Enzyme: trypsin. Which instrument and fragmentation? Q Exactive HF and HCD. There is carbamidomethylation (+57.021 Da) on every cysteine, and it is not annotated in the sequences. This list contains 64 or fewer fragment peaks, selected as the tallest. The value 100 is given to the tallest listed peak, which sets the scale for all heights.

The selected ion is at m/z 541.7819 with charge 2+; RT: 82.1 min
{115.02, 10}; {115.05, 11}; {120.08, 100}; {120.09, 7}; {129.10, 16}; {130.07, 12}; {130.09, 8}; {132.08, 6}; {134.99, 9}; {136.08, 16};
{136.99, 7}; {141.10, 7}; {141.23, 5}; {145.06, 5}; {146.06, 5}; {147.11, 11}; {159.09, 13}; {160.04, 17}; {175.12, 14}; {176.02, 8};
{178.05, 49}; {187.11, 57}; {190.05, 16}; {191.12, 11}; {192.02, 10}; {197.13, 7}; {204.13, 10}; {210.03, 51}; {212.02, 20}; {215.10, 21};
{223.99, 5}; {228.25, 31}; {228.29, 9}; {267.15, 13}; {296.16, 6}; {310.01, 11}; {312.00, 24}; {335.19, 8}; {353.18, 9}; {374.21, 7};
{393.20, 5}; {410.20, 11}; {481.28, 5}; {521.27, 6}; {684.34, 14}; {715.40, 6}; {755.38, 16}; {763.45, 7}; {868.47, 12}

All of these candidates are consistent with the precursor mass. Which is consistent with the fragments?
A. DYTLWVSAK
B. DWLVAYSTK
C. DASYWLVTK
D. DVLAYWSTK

D
Series b and y, matched ions: 1 for A, 2 for B, 1 for C and 6 for D.

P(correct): 99%
Peak assignments:
187.11	a2
215.10	b2
755.38	y6
136.08	imm(Y)
129.10	y1-H2O
684.34	y5
159.09	imm(W)
147.11	y1
130.09	y1-NH3
335.19	y3
521.27	y4